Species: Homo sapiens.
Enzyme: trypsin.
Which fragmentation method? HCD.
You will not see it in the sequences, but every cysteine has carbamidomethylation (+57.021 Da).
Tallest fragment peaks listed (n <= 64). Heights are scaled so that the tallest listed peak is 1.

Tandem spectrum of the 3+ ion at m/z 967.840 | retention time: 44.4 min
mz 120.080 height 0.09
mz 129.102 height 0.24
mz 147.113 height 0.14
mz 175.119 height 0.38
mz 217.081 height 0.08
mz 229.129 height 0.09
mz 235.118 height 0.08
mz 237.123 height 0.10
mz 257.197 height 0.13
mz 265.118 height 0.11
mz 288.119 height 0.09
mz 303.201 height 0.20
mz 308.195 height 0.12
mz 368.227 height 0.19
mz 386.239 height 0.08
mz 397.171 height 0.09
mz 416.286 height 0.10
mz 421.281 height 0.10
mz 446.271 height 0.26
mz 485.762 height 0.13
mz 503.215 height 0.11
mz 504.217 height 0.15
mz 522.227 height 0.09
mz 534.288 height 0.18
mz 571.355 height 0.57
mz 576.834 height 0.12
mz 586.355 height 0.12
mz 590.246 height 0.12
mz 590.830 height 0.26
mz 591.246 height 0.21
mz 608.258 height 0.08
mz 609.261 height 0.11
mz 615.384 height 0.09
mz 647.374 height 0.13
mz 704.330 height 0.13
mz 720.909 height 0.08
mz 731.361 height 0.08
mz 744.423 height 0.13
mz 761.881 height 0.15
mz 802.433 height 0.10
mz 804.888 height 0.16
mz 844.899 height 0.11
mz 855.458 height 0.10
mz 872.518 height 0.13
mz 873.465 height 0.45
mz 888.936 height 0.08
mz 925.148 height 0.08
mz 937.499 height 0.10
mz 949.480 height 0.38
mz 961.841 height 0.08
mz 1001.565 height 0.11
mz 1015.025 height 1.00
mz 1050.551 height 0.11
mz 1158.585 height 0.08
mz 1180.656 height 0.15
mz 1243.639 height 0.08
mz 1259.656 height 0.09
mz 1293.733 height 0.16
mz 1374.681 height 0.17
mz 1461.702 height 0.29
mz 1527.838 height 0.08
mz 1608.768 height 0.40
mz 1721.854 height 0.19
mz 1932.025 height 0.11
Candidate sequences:
1. KKETVSEAPPLLFSDEEEKEAQLGVK (99%)
Modified residues: none
Monoisotopic mass: 2900.5019 Da
Bond coverage: 20 of 25
Neutral mass: 2900.498 Da
What each peak is: {"1015.025": "y18++", "873.465": "b8+", "1608.768": "y14+", "1461.702": "y13+", "590.830": "b11++", "129.102": "b2++", "303.201": "y3+", "1721.854": "y15+", "368.227": "b3-H2O+", "534.288": "b10++", "1374.681": "y12+", "804.888": "y14++", "1293.733": "b12+", "1180.656": "b11+", "147.113": "y1+", "872.518": "y8+", "744.423": "y7+", "647.374": "b12++", "257.197": "b2+", "485.762": "b9++", "308.195": "y6++", "586.355": "b5+", "1001.565": "y9+", "1050.551": "y19++", "416.286": "y4+", "802.433": "b7+", "421.281": "internal PPLL", "855.458": "b8-H2O+", "288.119": "internal SEA", "1259.656": "y11+", "120.080": "imm F", "615.384": "y6+", "386.239": "b3+", "1527.838": "b14+", "961.841": "parent-H2O+++", "217.081": "internal SE", "720.909": "b13++", "1158.585": "y21++", "925.148": "y25+++", "731.361": "y13++"}